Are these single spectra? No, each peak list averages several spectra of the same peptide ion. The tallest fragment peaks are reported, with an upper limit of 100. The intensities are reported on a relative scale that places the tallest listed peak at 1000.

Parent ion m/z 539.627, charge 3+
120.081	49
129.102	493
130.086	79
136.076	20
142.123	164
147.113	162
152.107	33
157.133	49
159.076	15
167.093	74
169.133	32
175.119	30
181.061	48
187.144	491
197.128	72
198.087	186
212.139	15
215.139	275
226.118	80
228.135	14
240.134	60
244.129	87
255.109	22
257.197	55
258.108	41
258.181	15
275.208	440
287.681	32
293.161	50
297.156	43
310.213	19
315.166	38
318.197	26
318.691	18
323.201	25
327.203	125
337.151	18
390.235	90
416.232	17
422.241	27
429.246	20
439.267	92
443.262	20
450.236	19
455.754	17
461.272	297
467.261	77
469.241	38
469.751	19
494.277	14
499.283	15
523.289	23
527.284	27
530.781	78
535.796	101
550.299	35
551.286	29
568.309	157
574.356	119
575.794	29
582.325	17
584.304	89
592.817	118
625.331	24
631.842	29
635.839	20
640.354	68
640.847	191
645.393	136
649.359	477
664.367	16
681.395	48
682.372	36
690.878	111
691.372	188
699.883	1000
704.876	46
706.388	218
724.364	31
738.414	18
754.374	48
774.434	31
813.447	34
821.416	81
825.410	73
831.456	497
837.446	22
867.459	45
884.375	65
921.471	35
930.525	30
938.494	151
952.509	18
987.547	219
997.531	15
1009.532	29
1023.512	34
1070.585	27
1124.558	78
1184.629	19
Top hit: ITLNM(cam)GVGEAIADKK (confidence 0.99)
Modified residues: carbamidomethylation on M5
Bonds covered: 11 of 14
Protein: Large ribosomal subunit protein uL5 (rplE, P62399)
Position in protein: 34-48
Species: Escherichia coli
Explained peaks: 147.113 y1 +K, 275.208 y2 +K, 390.235 y3 +D, 461.272 y4 +A, 574.356 y5 +I, 287.681 y5 2+, 645.393 y6 +A, 323.201 y6 2+, 774.434 y7 +E, 831.456 y8 +G, 416.232 y8 2+, 930.525 y9 +V, 987.547 y10 +G, 494.277 y10 2+, 215.139 b2 +IT, 129.102 y1-H2O, 130.086 y1-NH3, 257.197 y2-H2O, 258.181 y2-NH3, 443.262 y4-H2O, 813.447 y8-H2O, 197.128 b2-H2O, 310.213 b3-H2O, 187.144 a2, 258.108 int GEA, 315.166 int ADK

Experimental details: The biological source of the sample is Escherichia coli. Precursor fragmentation: HCD.